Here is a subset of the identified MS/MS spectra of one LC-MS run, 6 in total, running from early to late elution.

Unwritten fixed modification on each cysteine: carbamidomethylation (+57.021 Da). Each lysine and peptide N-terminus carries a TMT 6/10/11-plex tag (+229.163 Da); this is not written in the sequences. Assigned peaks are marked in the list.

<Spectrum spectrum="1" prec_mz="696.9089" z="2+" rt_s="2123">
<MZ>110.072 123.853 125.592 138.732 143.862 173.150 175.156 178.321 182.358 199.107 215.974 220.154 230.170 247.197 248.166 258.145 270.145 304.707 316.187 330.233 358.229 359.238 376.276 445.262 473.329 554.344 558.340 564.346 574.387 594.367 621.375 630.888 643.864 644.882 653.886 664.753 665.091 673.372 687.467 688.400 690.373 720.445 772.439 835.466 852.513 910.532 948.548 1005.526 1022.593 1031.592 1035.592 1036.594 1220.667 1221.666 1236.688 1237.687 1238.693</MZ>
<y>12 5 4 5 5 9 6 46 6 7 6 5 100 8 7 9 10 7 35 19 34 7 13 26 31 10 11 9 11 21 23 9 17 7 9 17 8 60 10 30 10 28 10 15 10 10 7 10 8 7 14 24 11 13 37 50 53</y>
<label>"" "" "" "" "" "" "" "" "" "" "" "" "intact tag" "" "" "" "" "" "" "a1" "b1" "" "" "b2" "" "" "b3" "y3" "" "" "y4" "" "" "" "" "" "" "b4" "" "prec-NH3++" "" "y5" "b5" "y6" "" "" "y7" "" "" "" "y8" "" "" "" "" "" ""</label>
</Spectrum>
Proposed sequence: QSIDVGKTS - confident
From protein: Adrenodoxin, mitochondrial (FDX1, P10109); Residues: 176-184; Precursor neutral mass: 1391.803 Da

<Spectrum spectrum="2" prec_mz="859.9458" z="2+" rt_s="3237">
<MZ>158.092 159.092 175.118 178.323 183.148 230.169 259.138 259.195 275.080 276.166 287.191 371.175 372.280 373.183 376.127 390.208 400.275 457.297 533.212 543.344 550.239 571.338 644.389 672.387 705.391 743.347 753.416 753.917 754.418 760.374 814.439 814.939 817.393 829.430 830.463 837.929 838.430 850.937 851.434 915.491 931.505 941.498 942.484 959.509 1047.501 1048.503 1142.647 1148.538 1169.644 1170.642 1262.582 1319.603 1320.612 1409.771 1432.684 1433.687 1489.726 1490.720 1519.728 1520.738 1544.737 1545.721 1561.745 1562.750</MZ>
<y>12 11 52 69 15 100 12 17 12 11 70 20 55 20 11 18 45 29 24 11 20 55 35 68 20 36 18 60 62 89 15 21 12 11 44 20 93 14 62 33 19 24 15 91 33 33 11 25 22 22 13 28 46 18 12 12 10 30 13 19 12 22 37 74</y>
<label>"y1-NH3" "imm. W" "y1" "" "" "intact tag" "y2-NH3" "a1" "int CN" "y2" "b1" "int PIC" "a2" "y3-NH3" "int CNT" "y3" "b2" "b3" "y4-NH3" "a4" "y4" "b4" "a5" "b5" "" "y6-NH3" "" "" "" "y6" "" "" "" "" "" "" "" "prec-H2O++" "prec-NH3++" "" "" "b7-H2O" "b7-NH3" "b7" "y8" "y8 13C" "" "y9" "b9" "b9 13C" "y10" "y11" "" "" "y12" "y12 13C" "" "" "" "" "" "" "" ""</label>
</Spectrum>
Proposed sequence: GLGNTWTPICNTR - confident
From protein: WD repeat and HMG-box DNA-binding protein 1 (WDHD1, O75717); Residues: 653-665; Precursor neutral mass: 1717.877 Da

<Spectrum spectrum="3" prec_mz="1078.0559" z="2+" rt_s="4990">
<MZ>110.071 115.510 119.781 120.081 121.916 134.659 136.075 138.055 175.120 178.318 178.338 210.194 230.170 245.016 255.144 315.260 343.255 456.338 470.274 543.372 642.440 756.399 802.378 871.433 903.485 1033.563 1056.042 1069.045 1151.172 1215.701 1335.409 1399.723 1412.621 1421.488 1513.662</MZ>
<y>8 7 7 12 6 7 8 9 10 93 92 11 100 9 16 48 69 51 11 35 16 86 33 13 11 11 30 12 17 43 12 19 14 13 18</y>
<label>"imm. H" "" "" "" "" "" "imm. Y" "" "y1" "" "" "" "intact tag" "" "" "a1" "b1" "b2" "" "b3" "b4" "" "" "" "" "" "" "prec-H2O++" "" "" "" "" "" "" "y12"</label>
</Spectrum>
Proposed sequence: LISVSSEGHCIIYYER - probable
From protein: Neurobeachin (NBEA, Q8NFP9); Residues: 2828-2843; Precursor neutral mass: 2154.097 Da

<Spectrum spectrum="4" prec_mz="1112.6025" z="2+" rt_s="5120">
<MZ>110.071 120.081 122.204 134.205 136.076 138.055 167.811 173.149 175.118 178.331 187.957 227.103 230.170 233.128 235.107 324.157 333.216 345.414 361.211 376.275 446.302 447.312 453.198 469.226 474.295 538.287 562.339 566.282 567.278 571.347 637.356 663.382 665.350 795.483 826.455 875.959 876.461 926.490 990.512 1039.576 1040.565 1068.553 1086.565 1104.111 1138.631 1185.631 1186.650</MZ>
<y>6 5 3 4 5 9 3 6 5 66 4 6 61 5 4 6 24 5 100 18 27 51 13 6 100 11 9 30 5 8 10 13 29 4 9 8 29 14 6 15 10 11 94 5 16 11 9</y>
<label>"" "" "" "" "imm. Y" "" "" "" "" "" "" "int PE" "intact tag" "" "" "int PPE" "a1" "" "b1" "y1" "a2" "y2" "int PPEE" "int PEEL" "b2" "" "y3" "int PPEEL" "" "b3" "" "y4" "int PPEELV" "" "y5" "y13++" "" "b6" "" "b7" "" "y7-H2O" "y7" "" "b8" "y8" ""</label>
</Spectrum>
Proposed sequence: MLPPEELVPYYTDAK - confident
From protein: Large ribosomal subunit protein uL15m (MRPL15, Q9P015); Residues: 204-218; Precursor neutral mass: 2223.190 Da

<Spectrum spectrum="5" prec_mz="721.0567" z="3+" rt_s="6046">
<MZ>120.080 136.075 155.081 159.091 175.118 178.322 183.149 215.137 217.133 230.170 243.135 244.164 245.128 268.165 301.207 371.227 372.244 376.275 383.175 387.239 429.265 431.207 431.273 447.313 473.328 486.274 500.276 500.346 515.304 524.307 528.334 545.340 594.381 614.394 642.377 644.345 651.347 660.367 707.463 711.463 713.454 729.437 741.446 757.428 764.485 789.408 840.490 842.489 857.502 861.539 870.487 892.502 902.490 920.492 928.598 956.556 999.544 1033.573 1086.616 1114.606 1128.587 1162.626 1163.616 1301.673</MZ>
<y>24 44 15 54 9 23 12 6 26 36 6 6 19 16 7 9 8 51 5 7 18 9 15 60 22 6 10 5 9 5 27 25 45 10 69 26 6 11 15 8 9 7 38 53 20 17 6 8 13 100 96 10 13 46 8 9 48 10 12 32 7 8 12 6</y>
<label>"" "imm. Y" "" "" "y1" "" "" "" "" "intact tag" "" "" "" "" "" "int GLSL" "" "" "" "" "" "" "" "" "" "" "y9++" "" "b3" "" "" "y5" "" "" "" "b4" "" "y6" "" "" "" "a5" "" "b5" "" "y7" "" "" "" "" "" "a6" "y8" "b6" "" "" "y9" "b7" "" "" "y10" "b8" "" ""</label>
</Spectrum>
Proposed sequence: IGDELYLEPLEDGLSLR - confident
From protein: Cell cycle checkpoint control protein RAD9A (RAD9A, Q99638); Residues: 23-39; Precursor neutral mass: 2160.148 Da
Likely interfering peptide: AAGVNVEPFWPGLFAK/3 at m/z 721.08, with 372.244: b2 | 376.275: y1 | 429.265: b3 | 447.313: y2 | 528.334: b4 | 594.381: y3 | 642.377: b5 | 707.463: y4 | 741.446: b6 | 764.485: y5 | 861.539: y6 | 870.487: b7 | 1114.606: b9

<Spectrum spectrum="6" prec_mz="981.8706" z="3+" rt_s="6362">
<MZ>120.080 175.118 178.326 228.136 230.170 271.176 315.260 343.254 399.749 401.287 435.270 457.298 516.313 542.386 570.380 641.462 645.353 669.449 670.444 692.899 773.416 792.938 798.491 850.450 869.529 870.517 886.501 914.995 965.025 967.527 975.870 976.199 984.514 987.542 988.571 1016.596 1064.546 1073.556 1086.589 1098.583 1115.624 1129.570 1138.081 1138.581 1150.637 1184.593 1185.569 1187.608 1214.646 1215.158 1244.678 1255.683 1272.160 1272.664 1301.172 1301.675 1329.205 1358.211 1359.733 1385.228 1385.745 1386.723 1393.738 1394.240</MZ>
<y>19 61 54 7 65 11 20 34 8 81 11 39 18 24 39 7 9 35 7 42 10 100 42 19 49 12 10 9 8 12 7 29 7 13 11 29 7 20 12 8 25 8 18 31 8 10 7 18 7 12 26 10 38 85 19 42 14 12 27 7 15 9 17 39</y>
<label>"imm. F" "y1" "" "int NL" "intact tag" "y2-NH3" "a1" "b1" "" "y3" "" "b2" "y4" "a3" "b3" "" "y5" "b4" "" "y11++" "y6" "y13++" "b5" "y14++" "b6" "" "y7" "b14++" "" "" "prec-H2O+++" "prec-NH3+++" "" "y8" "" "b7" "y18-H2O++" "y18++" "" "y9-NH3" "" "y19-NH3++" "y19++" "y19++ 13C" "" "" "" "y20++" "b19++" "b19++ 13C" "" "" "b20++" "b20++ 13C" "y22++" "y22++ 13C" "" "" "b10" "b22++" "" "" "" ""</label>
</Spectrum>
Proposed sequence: LNLVEAFVEDAELRQTLQEDLLR - confident
From protein: DNA mismatch repair protein Msh2 (MSH2, P43246); Residues: 360-382; Precursor neutral mass: 2942.590 Da

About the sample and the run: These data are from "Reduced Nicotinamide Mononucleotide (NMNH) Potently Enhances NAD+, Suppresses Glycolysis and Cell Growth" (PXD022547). The sample originates from Homo sapiens. The study tests whether reduced nicotinamide mononucleotide (NMNH) raises NAD+ and NADH more strongly than NMN and how it affects glycolysis, the TCA cycle and cell growth. Proteomics of human cultured cells treated with NMNH or control used TMT sixplex labelling, so each run holds a mix of conditions, apparently split into HPLC fractions. The digest was prepared with trypsin. Instrument = Orbitrap Fusion Lumos; fragmentation = HCD.